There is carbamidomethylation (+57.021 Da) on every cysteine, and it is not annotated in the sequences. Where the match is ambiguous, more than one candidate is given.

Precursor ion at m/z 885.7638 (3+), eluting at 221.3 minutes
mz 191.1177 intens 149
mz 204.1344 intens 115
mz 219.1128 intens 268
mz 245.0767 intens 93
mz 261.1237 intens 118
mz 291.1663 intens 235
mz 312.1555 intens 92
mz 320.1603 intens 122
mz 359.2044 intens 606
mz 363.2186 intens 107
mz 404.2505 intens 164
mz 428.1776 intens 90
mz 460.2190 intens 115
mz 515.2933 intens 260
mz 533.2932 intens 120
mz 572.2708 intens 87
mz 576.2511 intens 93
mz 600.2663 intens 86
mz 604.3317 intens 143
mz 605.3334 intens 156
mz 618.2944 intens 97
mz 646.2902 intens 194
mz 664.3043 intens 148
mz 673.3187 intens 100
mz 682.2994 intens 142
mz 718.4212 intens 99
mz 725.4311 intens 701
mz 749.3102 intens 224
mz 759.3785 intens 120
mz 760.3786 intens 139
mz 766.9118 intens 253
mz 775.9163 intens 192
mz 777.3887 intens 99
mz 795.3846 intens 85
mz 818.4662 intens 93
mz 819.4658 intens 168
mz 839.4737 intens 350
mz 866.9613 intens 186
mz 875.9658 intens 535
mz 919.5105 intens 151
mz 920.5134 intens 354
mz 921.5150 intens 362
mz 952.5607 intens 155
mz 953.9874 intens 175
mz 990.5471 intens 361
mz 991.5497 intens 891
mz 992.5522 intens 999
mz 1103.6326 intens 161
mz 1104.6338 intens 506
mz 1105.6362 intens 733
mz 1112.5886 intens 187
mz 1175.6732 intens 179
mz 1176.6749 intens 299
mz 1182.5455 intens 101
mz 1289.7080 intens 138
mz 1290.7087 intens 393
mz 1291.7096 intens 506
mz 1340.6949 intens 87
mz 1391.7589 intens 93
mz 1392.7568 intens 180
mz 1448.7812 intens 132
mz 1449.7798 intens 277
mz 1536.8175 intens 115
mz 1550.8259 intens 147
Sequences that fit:
1. EDMPYLPDGTPVDICLNPLGVPSR (0.90)
Chemical formula: C116H183N29O38S2
Precursor mass error: -0.9 ppm
Intensity explained: 22%
Precursor neutral mass: 2654.270 Da
What each peak is:
y3: 359.2044
y5: 515.2933
y7: 725.4311
y7^2: 363.2186
y8: 839.4737
y9: 952.5607
y10: 1112.5886
y12: 1340.6949
y14: 1536.8175
y18^2: 953.9874
b2: 245.0767
b6: 749.3102
y11-H2O^2: 604.3317
PVD internal: 312.1555

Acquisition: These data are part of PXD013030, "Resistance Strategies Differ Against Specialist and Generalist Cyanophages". Sample details: organism: Synechococcus; treatment: cyanophage infection. Proteins were digested with trypsin. For these measurements the instrument was Q Exactive and fragmentation was done by HCD.